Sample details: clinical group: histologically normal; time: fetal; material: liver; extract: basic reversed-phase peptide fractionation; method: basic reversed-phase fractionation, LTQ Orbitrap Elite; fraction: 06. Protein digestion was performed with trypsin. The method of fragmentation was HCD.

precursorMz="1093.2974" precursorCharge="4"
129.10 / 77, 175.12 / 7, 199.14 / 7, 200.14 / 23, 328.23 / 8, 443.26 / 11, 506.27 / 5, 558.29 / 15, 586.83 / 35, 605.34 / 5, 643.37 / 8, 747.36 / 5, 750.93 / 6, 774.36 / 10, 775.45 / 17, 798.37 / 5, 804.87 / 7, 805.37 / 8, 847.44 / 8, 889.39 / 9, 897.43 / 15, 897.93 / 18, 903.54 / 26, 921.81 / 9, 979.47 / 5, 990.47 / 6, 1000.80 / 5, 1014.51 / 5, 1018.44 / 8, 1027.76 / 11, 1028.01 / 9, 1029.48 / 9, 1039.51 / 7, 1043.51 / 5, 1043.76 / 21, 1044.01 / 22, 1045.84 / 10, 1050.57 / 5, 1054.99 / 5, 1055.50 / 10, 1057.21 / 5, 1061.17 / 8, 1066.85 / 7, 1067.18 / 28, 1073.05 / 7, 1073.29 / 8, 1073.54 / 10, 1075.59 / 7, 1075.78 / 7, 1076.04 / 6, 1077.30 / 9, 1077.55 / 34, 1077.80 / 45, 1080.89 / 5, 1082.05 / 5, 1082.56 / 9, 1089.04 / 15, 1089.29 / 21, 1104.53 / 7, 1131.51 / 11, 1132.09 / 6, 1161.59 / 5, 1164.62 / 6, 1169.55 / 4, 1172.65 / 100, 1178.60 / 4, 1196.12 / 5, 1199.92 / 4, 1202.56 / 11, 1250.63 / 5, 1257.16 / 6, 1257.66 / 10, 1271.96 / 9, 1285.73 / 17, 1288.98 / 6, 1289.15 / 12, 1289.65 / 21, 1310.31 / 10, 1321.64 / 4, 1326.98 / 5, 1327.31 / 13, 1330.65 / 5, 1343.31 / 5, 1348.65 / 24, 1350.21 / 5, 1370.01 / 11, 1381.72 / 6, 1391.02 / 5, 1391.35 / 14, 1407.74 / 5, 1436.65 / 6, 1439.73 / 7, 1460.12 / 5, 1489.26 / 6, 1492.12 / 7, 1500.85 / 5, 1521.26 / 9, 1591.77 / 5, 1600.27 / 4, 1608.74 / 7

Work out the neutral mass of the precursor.
Using (m/z − 1.00728) × 4, the mass is 4369.160 Da.

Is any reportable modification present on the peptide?
Yes. Mods: oxidation on M22.

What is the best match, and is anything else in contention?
{"AKKDDTDDEIAKYDGKWEVEEM[Oxidation]KESKLPGDKGLVLMSR": "99%"}

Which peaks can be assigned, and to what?
1172.65: y11, 1077.80: p-64^4 2nd isotope, 586.83: y11^2, 1077.55: p-64^4 isotope, 903.54: y8, 200.14: b2, 1044.01: y36^4 2nd isotope, 1289.65: y22^2 isotope, 1043.76: y36^4 isotope, 1089.29: p-17^4 isotope, 897.93: b16^2 isotope, 775.45: y7, 1285.73: y12, 558.29: b5, 897.43: b16^2, 1089.04: p-17^4, 1391.35: y36^3 isotope, 1289.15: y22^2, 1131.51: b10, 443.26: b4, 1202.56: b11, 774.36: b7, 1257.66: y22-64^2 isotope, 1055.50: b18^2 isotope, 1073.54: y19-17^2, 889.39: b8, 1077.30: p-64^4, 1082.56: y19^2 isotope, 805.37: b14^2 isotope, 643.37: y12^2, 1018.44: b9, 328.23: b3, 1608.74: b14, 1066.85: b27^3, 175.12: y1, 804.87: b14^2, 1104.53: b19^2, 1075.59: y10, 1073.05: y19-18^2, 1381.72: y24^2, 990.47: b17^2, 750.93: y14^2, 1257.16: y22-64^2, 506.27: y4, 1082.05: y19^2, 1196.12: y21^2, 747.36: b13^2, 1054.99: b18^2, 605.34: y5, 1043.51: y36^4, 1500.85: y14, 1330.65: b12, 1391.02: y36^3